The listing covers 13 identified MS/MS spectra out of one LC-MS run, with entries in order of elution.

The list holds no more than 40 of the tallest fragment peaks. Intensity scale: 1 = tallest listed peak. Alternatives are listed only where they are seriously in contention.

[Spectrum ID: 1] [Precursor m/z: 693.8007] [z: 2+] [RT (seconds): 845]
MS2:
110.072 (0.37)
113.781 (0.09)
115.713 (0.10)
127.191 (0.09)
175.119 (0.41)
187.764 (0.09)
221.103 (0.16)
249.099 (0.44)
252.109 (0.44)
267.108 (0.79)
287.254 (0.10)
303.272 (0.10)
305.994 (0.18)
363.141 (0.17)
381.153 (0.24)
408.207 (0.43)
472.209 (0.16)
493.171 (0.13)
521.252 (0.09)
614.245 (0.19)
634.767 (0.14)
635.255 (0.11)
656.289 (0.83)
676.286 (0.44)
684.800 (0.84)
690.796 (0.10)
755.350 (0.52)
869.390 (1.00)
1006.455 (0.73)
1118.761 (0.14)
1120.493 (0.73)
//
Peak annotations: 110.072 imm(H) | 175.119 y1 | 249.099 b2-H2O | 252.109 internal HN | 267.108 b2 | 363.141 b3-H2O | 381.153 b3 | 614.245 b5-H2O | 656.289 y5 | 684.800 precursor-H2O^2 | 755.350 y6 | 869.390 y7 | 1006.455 y8 | 1120.493 y9
Top hit: EHNHNVGTC(cam)YR (very high)

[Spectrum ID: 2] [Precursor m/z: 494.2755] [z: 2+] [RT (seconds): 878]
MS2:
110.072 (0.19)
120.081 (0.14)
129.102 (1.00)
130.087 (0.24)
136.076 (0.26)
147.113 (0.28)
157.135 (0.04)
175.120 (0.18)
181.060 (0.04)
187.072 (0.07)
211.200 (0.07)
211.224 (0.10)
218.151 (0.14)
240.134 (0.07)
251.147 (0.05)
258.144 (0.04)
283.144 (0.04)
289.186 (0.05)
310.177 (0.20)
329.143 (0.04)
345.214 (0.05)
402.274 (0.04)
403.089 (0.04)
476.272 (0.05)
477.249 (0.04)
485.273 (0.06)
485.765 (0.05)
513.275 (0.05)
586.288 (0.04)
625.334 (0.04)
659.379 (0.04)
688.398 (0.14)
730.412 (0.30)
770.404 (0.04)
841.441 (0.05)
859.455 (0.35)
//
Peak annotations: 129.102 y1-H2O | 130.087 y1-NH3 | 147.113 y1 | 218.151 y2 | 240.134 b2-H2O | 258.144 b2 | 289.186 y3 | 402.274 y4 | 485.273 precursor-H2O^2 | 485.765 precursor-NH3^2 | 586.288 b5 | 659.379 y6 | 730.412 y7 | 770.404 b7 | 841.441 b8 | 859.455 y8
Top hit: KEAEQLAAK (very high)

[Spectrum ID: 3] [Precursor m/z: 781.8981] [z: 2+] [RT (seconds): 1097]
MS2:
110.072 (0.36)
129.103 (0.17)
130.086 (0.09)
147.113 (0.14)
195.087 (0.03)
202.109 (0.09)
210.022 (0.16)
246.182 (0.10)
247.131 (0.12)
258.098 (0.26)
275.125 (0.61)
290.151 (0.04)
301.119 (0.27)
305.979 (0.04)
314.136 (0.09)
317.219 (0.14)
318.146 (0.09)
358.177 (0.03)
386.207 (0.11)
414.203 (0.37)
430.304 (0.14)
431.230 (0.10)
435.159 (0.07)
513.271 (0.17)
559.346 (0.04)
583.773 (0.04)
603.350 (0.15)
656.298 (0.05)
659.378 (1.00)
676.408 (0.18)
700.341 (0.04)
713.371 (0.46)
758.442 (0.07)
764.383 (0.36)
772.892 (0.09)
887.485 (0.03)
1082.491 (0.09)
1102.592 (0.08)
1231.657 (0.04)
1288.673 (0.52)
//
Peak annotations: 110.072 imm(H) | 129.103 y1-H2O | 130.086 y1-NH3 | 147.113 y1 | 195.087 internal HG | 247.131 a2 | 275.125 b2 | 314.136 b3-H2O | 317.219 y3 | 430.304 y4 | 559.346 y5 | 700.341 b13-NH3^2 | 713.371 y13^2 | 758.442 y7 | 772.892 precursor-H2O^2 | 887.485 y8 | 1231.657 y11 | 1288.673 y12
Top hit: HHGESKEAQELGLK (very high)

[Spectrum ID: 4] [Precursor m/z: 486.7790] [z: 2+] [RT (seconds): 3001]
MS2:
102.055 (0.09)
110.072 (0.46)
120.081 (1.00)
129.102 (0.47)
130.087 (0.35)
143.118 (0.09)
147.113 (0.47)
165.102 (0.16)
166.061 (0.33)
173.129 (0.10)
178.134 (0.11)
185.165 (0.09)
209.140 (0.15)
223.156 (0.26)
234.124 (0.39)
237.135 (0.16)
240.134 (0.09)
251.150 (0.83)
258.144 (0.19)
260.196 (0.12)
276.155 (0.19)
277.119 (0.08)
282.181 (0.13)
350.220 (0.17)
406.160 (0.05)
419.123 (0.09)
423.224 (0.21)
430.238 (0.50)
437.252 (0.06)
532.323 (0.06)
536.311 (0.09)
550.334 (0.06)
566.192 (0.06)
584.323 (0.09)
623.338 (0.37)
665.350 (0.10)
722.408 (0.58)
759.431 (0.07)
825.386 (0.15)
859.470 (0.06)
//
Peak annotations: 102.055 imm(E) | 110.072 imm(H) | 120.081 imm(F) | 129.102 y1-H2O | 130.087 y1-NH3 | 147.113 y1 | 209.140 internal HV-CO | 223.156 a2 | 237.135 internal HV | 251.150 b2 | 258.144 y2-H2O | 276.155 y2 | 277.119 internal FE | 350.220 b3 | 423.224 y3 | 430.238 y7^2 | 437.252 b4 | 532.323 b5-H2O | 536.311 y4 | 550.334 b5 | 623.338 y5 | 722.408 y6 | 859.470 y7
Top hit: LHVSLFEK (very high)

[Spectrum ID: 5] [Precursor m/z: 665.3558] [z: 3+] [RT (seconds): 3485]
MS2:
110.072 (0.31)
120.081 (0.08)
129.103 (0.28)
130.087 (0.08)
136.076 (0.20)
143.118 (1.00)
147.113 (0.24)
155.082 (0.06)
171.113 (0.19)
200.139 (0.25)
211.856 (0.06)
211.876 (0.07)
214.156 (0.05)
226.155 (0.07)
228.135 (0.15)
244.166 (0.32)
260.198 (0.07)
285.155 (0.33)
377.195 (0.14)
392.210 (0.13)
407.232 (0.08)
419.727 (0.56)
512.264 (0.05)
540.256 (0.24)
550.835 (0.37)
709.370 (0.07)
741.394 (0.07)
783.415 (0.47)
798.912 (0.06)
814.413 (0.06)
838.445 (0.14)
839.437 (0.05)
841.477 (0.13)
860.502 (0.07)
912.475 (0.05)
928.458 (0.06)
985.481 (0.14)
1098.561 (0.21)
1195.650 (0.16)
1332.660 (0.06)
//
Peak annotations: 110.072 imm(H) | 129.103 y1-H2O | 130.087 y1-NH3 | 136.076 imm(Y) | 143.118 a2 | 147.113 y1 | 171.113 b2 | 200.139 internal IN-CO | 226.155 y2-H2O | 228.135 internal IN | 244.166 y2 | 285.155 b3 | 377.195 internal PAHA | 392.210 y7^2 | 407.232 y3 | 540.256 internal PAHAY | 783.415 y7 | 798.912 y14^2 | 912.475 y16^2 | 985.481 b9 | 1098.561 b10 | 1195.650 y11
Top hit: GINIYTHGELLPAHAYPK (very high)

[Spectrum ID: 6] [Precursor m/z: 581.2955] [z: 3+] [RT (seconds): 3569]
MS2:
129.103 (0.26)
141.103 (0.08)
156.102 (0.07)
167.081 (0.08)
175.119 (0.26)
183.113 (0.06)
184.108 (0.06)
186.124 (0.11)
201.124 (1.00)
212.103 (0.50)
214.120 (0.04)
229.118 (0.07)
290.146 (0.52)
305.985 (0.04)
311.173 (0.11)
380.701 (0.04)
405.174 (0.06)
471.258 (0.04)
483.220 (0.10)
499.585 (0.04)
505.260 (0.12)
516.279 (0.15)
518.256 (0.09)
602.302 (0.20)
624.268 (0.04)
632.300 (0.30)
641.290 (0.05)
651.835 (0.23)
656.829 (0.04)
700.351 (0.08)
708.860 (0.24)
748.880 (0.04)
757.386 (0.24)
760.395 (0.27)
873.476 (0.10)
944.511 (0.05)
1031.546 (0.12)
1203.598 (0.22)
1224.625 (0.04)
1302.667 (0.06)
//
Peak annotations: 175.119 y1 | 184.108 internal PN-CO | 186.124 internal NV-CO | 201.124 a2 | 212.103 internal PN | 214.120 internal NV | 229.118 b2 | 290.146 y2 | 311.173 internal PNV | 380.701 y6^2 | 405.174 y3 | 471.258 internal KNLD | 483.220 internal PNVGD | 505.260 y14^3 | 516.279 y9^2 | 518.256 y4 | 602.302 y11^2 | 632.300 y5 | 651.835 y12^2 | 700.351 y13-NH3^2 | 708.860 y13^2 | 748.880 y14-NH3^2 | 757.386 y14^2 | 760.395 y6 | 873.476 y7 | 944.511 y8 | 1031.546 y9 | 1203.598 y11 | 1224.625 b12 | 1302.667 y12
Top hit: DIPNVGDSAIKNLDDR (very high)

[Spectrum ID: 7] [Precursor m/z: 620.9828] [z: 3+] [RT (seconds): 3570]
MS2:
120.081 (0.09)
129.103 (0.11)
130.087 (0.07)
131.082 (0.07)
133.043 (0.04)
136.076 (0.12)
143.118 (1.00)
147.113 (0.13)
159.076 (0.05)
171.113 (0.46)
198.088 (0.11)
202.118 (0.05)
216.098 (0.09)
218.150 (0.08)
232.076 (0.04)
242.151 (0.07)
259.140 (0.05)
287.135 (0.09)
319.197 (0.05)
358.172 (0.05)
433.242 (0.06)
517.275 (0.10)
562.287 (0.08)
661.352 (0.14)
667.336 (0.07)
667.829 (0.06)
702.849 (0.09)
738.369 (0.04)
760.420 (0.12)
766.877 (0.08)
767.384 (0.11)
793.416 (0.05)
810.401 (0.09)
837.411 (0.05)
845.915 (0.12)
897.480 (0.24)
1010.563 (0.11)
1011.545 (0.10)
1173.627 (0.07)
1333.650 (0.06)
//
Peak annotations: 129.103 y1-H2O | 130.087 y1-NH3 | 131.082 internal AS-CO | 133.043 imm(C(cam)) | 136.076 imm(Y) | 143.118 a2 | 147.113 y1 | 159.076 internal AS | 171.113 b2 | 198.088 internal NT-H2O | 216.098 internal NT | 218.150 y2 | 232.076 internal AC(cam) | 242.151 b3 | 287.135 internal NTA | 319.197 y3 | 433.242 y4 | 562.287 y5 | 661.352 y6 | 667.336 y11^2 | 702.849 y12^2 | 738.369 y13^2 | 760.420 y7 | 766.877 y14^2 | 767.384 y14^2 isotope | 810.401 y15^2 | 837.411 y16-NH3^2 | 845.915 y16^2 | 897.480 y8 | 1010.563 y9 | 1173.627 y10 | 1333.650 y11
Top hit: AVASGAAC(cam)YLHVVENTAK (very high)

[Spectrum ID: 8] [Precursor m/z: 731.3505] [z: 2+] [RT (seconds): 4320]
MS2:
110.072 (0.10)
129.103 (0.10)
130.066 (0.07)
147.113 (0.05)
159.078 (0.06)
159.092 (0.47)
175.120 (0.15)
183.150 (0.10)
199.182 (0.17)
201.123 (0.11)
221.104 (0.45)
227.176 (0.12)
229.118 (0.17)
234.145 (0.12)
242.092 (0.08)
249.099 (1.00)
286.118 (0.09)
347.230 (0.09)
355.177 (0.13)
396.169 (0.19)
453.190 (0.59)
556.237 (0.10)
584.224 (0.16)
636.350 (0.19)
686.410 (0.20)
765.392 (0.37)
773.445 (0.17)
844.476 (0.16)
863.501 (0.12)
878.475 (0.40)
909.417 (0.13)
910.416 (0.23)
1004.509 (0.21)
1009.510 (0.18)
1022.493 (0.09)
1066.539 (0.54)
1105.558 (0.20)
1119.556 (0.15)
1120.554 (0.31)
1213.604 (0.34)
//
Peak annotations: 110.072 imm(H) | 175.120 y1 | 221.104 a2 | 249.099 b2 | 396.169 b3 | 453.190 b4 | 556.237 a5 | 584.224 b5 | 636.350 y5 | 765.392 y6 | 878.475 y7 | 1009.510 y8 | 1066.539 y9 | 1213.604 y10
Top hit: (pyro)-QHFGMIENAYIR (very high)

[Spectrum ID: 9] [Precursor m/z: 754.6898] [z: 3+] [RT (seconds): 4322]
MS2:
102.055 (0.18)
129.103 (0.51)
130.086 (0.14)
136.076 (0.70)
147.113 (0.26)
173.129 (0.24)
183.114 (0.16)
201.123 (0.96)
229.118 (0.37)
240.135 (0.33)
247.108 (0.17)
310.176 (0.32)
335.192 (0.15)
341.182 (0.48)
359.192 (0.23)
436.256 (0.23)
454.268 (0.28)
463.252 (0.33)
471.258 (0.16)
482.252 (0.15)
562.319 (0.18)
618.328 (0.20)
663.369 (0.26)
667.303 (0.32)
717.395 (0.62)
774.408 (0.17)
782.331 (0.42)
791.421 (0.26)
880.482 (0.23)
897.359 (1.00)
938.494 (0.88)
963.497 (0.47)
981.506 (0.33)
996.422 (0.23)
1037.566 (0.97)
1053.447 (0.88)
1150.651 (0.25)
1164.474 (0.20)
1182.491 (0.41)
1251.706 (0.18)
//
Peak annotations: 102.055 imm(E) | 129.103 y1-H2O | 130.086 y1-NH3 | 136.076 imm(Y) | 147.113 y1 | 201.123 a2 | 229.118 b2 | 310.176 y2 | 471.258 b4 | 482.252 b8-H2O^2 | 618.328 b5 | 667.303 y5 | 717.395 b6 | 782.331 y6 | 897.359 y7 | 963.497 b8-H2O | 981.506 b8 | 996.422 y8 | 1053.447 y9 | 1164.474 y10-H2O | 1182.491 y10
Top hit: DLNKFVYTVEGVDDNNEYK (very high)
Further peaks fit a co-eluting peptide: GTVTIVFQTVGASTK/2 at m/z 754.92, with 335.192 y3 | 359.192 b4 | 463.252 y5 | 562.319 y6 | 663.369 y7 | 791.421 y8 | 938.494 y9 | 1037.566 y10 | 1150.651 y11

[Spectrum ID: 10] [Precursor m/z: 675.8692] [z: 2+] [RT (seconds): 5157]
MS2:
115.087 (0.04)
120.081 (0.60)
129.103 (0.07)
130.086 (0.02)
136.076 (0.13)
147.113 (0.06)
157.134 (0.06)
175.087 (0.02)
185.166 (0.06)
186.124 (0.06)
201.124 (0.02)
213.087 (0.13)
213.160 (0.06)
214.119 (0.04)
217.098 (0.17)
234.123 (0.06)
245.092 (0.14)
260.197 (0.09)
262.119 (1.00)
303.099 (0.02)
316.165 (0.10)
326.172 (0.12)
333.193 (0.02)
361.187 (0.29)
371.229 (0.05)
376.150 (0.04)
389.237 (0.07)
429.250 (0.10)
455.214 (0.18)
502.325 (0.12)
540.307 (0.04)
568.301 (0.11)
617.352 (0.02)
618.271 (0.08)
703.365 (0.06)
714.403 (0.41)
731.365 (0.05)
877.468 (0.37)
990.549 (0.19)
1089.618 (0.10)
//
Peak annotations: 120.081 imm(F) | 129.103 y1-H2O | 130.086 y1-NH3 | 136.076 imm(Y) | 147.113 y1 | 185.166 internal VI-CO | 186.124 internal NV-CO | 213.087 internal PD | 213.160 internal VI | 214.119 internal NV | 234.123 a2 | 245.092 b2-NH3 | 260.197 y2 | 262.119 b2 | 326.172 internal PDI | 333.193 a3 | 361.187 b3 | 371.229 y3-H2O | 376.150 internal YPD | 389.237 y3 | 455.214 internal PDIE | 502.325 y4 | 568.301 internal PDIEL | 617.352 y5 | 714.403 y6 | 877.468 y7 | 990.549 y8 | 1089.618 y9
Top hit: FNVIYPDIELK (very high)

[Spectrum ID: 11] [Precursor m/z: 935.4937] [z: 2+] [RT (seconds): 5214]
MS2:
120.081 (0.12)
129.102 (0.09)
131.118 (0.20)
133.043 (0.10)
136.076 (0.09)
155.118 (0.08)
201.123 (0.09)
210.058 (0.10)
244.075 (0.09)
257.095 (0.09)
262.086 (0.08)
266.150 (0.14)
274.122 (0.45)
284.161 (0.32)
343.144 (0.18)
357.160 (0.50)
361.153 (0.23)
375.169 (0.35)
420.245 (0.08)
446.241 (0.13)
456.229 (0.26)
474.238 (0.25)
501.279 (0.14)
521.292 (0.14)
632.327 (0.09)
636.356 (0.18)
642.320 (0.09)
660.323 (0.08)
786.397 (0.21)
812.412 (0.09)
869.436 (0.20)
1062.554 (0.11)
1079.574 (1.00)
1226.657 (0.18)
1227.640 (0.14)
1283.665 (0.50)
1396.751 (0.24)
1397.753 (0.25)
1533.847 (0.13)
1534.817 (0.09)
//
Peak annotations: 120.081 imm(F) | 129.102 y1-H2O | 133.043 imm(C(cam)) | 136.076 imm(Y) | 201.123 internal TV | 244.075 internal C(cam)T-H2O | 262.086 internal C(cam)T | 274.122 b2 | 343.144 internal C(cam)TV-H2O | 357.160 b3-H2O | 361.153 internal C(cam)TV | 375.169 b3 | 420.245 y4 | 446.241 a4 | 456.229 b4-H2O | 474.238 b4 | 521.292 y5 | 632.327 y6-NH3 | 812.412 y7 | 869.436 y8 | 1062.554 y10-NH3 | 1079.574 y10 | 1283.665 y12 | 1396.751 y13 | 1397.753 y13 isotope
Top hit: IC(cam)TVIGFPLGYQTTATK (very high)

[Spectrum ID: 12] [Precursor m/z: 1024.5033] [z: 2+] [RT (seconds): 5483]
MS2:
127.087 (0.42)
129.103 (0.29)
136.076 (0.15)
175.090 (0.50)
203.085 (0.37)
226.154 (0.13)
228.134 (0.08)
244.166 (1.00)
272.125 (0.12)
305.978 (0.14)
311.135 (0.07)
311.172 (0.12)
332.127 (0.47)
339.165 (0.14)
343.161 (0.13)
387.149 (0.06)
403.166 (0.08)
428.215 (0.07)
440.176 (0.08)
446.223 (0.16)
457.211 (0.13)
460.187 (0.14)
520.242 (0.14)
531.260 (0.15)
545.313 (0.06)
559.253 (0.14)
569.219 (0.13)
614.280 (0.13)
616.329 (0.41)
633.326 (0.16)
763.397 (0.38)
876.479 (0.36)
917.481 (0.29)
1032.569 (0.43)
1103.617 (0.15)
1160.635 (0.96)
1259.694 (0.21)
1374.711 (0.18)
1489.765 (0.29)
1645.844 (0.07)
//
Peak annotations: 129.103 y1-H2O | 175.090 a2 | 203.085 b2 | 226.154 y2-H2O | 228.134 internal AGV | 244.166 y2 | 272.125 internal GVD | 332.127 b3 | 343.161 internal AGVD | 387.149 internal GVDD | 403.166 b4 | 428.215 y4-H2O | 446.223 y4 | 460.187 b5 | 531.260 a6 | 559.253 b6 | 616.329 y6 | 763.397 y7 | 876.479 y8 | 1032.569 y10 | 1103.617 y11 | 1160.635 y12 | 1259.694 y13 | 1374.711 y14 | 1489.765 y15 | 1645.844 y17
Top hit: AMEAGVDDVGAGVLFGLSDPK (very high)

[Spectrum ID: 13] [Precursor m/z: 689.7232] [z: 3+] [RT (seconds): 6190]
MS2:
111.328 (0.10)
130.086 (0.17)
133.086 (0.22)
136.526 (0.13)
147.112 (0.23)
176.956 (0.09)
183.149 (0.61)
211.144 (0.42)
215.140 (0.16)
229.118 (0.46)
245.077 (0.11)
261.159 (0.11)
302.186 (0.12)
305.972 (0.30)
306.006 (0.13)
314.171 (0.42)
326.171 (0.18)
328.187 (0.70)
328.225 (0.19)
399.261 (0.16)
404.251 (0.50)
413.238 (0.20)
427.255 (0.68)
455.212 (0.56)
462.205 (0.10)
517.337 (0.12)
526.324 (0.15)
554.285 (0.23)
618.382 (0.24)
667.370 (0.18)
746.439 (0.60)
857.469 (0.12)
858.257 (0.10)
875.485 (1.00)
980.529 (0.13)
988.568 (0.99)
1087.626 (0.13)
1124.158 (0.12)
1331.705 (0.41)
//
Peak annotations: 130.086 y1-NH3 | 147.112 y1 | 183.149 internal PI-CO | 211.144 internal PI | 215.140 internal TI | 229.118 b2 | 245.077 internal DE | 314.171 internal DVV | 326.171 internal PID | 328.187 b3 | 399.261 a4 | 404.251 y4 | 413.238 internal DVVV | 427.255 b4 | 455.212 internal PIDE | 517.337 y5 | 526.324 b5 | 554.285 internal PIDEV | 618.382 y6 | 667.370 internal PIDEVI | 746.439 y7 | 857.469 y8-H2O | 875.485 y8 | 980.529 b9 | 988.568 y9 | 1087.626 y10 | 1331.705 y12
Top hit: IDVVVPIDEVIEQTITGVK (very high)

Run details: This sample is of Clostridioides difficile 630 origin. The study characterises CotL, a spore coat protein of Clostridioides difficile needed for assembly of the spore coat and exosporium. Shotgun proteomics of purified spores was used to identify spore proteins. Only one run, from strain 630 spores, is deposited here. Sample details: strain: 630; material: spores; extract: total spore proteins, urea 8 M. The digesting enzyme was trypsin. The measurements used Q Exactive HF as the mass spectrometer and HCD for fragmentation.